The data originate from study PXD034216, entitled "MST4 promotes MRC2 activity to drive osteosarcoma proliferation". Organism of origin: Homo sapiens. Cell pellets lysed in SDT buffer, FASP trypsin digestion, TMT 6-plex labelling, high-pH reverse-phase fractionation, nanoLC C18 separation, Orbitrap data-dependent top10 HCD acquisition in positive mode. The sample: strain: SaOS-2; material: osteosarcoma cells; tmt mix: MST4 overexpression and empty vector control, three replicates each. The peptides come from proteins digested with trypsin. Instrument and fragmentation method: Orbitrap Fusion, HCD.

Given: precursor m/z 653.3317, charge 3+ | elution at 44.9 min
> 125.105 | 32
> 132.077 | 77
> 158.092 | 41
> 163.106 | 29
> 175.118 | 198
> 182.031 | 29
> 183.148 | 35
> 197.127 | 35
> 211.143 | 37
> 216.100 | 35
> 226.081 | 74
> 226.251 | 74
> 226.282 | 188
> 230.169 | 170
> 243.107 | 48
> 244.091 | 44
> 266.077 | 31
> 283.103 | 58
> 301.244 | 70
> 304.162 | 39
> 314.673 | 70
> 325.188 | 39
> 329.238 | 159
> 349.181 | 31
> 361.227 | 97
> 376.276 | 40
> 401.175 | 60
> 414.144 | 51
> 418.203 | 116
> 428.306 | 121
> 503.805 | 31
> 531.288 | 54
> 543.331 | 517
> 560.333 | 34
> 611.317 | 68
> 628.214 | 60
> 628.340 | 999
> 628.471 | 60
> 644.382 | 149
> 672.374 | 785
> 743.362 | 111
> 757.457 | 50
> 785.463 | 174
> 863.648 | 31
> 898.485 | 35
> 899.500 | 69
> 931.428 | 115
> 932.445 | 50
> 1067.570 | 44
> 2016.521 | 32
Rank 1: (tmt)-VVDEINQGMDPINER
Confidence: very high, 99%
Alternative assignments: none in contention
Elemental formula: C79[13C]4H137N22[15N]O29S
Calculated monoisotopic mass: 1956.9778 Da
Matched intensity: 78%
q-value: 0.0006
From protein: Structural maintenance of chromosomes protein 5 (SMC5, Q8IY18)
Location: 1017-1031
Taxon: Homo sapiens
Precursor neutral mass: 1956.973 Da
Residues the ladder does not order: G8-M9
Explained peaks: 628.340 (y5) | 672.374 (b4) | 543.331 (b3) | 175.118 (y1) | 785.463 (b5) | 230.169 (cleaved tag) | 329.238 (b1) | 644.382 (a4) | 428.306 (b2) | 418.203 (y3) | 931.428 (y8) | 743.362 (y6) | 226.081 (int NE-H2O) | 301.244 (a1) | 314.673 (y5++) | 899.500 (b6) | 611.317 (y5-NH3) | 401.175 (y3-NH3) | 531.288 (y4) | 243.107 (int NQ) | 244.091 (int NE) | 158.092 (y1-NH3) | 304.162 (y2) | 325.188 (int PIN) | 211.143 (int PI) | 183.148 (int PI-CO)